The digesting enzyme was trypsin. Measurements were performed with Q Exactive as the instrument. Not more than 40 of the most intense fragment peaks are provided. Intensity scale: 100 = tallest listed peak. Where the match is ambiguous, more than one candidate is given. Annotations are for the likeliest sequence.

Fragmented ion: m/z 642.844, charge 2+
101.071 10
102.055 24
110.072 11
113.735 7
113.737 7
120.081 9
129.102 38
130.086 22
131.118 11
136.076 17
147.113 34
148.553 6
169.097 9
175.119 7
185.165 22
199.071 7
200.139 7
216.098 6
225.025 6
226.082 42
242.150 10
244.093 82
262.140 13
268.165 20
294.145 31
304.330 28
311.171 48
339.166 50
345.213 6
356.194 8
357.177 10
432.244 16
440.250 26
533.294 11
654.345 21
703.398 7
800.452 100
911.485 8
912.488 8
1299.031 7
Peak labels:
m/z 101.071: immonium Q
m/z 102.055: a1
m/z 129.102: y1-H2O
m/z 130.086: y1-NH3
m/z 147.113: y1
m/z 169.097: internal-PA
m/z 216.098: a2
m/z 226.082: b2-H2O
m/z 242.150: internal-IQ
m/z 244.093: b2
m/z 262.140: y2
m/z 268.165: internal-PAV
m/z 339.166: b3-H2O
m/z 356.194: internal-NIQ
m/z 357.177: b3
m/z 432.244: y4
m/z 440.250: internal-PAVTA
m/z 533.294: y5
m/z 703.398: y7
m/z 800.452: y8
m/z 911.485: y9-NH3
m/z 912.488: y9-NH3 isotope
Peptide matches: {"ENIQPAVTAVDK": "firm, 99%"}
Elemental formula: C55H93N15O20 | Monoisotopic mass: 1283.6721 Da | Explained intensity: 68% | Backbone bonds with an ion: 8 of 11 | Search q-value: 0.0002 | Neutral mass: 1283.673 Da | Stretches of unproven order: E1-N2, A6-V7, A9-V10